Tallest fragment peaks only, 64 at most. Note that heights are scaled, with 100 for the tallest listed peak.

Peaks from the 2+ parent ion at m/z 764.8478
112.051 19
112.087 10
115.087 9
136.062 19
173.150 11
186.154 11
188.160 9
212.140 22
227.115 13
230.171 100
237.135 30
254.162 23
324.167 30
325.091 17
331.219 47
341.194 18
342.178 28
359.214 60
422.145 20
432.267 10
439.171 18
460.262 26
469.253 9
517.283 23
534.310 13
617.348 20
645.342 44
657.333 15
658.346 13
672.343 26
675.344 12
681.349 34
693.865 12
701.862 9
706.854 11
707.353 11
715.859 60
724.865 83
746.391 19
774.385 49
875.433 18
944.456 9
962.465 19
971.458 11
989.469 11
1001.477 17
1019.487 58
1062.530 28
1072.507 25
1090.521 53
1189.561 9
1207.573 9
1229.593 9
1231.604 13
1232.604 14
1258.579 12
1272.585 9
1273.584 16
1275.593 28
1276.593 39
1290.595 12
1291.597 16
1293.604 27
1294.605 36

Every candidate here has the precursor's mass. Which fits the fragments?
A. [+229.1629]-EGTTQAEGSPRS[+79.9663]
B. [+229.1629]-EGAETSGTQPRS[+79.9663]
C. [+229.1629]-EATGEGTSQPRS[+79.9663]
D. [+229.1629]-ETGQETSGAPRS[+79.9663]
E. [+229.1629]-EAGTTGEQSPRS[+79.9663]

D
Matches (b and y ions) = 6 for A, 5 for B, 7 for C, 11 for D and 6 for E.

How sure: 99%
Annotation: 230.171 -> tag ion | 715.859 -> precursor-H3PO4(2+) | 359.214 -> b1 | 1019.487 -> b8 | 1090.521 -> b9 | 774.385 -> b5 | 331.219 -> a1 | 645.342 -> b4 | 1062.530 -> a9 | 460.262 -> b2 | 672.343 -> b11(2+) | 1072.507 -> b9-H2O | 254.162 -> int. PR | 517.283 -> b3 | 422.145 -> y3-NH3 | 617.348 -> a4 | 746.391 -> a5 | 962.465 -> b7 | 341.194 -> y3-H3PO4 | 439.171 -> y3 | 875.433 -> b6 | 1001.477 -> b8-H2O | 325.091 -> y2-NH3 | 657.333 -> y7-H3PO4 | 971.458 -> y10-H3PO4 | 112.087 -> immonium R-NH3 | 432.267 -> a2 | 944.456 -> b7-H2O | 469.253 -> y5-H3PO4